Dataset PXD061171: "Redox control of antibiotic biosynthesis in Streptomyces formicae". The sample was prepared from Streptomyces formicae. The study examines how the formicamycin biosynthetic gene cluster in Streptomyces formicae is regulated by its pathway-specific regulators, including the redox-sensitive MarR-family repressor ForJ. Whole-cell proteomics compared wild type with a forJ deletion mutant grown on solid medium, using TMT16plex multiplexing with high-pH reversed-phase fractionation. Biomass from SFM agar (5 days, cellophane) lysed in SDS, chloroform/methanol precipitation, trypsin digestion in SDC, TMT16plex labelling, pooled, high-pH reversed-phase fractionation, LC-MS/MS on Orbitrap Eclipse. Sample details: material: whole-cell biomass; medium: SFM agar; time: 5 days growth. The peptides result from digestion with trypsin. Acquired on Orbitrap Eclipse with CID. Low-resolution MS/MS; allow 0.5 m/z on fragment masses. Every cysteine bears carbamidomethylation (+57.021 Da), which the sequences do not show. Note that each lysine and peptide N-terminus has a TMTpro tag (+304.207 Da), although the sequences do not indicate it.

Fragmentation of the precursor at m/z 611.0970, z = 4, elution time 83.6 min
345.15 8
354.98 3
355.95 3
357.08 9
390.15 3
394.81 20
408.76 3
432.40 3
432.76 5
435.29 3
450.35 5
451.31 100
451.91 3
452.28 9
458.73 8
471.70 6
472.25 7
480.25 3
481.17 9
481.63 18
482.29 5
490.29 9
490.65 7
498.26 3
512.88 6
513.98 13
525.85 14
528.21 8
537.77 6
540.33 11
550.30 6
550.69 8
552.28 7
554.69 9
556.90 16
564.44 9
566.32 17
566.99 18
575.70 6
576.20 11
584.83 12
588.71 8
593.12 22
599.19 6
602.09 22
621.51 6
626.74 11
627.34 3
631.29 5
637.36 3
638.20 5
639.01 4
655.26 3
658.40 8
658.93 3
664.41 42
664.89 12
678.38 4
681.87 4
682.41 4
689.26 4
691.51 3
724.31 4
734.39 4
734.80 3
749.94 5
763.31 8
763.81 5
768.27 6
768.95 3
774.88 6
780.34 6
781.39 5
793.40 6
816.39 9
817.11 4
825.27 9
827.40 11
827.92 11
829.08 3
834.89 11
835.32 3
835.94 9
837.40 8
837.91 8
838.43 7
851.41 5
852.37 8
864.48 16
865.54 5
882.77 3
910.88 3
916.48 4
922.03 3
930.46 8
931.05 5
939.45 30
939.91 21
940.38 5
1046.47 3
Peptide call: AGQQVQYTLNQLDGGLK [low] / AGQQVQYTLNQIDGGLK [low]
The sequence fits with Ile and with Leu.
Assignments for the first candidate:
451.31 → y1
564.44 → y2
621.51 → y3
678.38 → y4
793.40 → y5
827.40 → y12++
916.48 → b6
825.27 → b12++
939.45 → b15++